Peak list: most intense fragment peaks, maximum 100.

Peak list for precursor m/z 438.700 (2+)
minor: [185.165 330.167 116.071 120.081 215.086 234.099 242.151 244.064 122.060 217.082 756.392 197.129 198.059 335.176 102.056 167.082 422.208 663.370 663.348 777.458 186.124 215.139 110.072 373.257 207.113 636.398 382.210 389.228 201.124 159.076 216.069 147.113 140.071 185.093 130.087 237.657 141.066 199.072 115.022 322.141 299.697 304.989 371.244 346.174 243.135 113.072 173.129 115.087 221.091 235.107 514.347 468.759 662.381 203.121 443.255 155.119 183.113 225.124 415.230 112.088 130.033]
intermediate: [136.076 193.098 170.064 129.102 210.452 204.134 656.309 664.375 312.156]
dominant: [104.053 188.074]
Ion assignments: {"M immonium": 104.053, "F immonium": 120.081, "y1-H2O+": 129.102, "y1-NH3+": 130.087, "Y immonium": 136.076, "y1+": 147.113, "y2-H2O+": 186.124, "a2+": 193.098, "y2+": 204.134, "int SF-CO": 207.113, "b2+": 221.091, "int SF": 235.107, "int SFS": 322.141, "y3+": 335.176, "y4+": 422.208, "y6+": 656.309}
Putative peptide: GYSFSMGK (confidence 0.95)
Mods: none | Formula: C39H57N9O12S | Theoretical neutral mass: 875.3847 Da | Share of listed intensity explained: 44% | Cleavages seen: 5 of 7 | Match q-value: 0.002

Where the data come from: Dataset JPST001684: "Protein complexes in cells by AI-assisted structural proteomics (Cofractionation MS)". This one is from Bacillus subtilis subsp. subtilis str. 168. Recorded for this sample: strain: 168. enzyme=trypsin. MS used: Q Exactive.